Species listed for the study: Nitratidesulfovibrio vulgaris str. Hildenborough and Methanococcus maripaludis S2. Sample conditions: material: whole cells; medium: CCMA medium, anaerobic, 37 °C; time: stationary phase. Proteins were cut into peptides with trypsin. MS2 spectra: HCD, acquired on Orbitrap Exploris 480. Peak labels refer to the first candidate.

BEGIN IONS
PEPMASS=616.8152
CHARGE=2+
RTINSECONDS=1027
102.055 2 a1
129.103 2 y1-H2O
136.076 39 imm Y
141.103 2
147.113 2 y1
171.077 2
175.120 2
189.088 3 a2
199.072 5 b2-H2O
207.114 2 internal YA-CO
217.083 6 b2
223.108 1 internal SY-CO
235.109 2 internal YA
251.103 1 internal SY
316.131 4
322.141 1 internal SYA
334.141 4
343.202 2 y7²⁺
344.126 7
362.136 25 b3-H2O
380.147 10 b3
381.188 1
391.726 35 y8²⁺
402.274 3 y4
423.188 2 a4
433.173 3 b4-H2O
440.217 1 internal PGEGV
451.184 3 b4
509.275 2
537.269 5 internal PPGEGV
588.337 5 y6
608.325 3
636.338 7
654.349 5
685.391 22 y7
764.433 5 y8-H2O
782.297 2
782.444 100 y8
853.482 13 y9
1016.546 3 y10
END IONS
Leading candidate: ESYAPPGEGVVK [firm, 99%]
Mods: none; Calculated monoisotopic mass: 1231.6085 Da; Precursor error: +6.0 ppm; Share of listed intensity explained: 89%; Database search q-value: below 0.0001; Protein match: Iron-sulfur cluster-binding protein (DVU_1782, Q72B56); Species: Nitratidesulfovibrio vulgaris; Residues the ladder does not order: E1-S2, G7-E8, G9-V11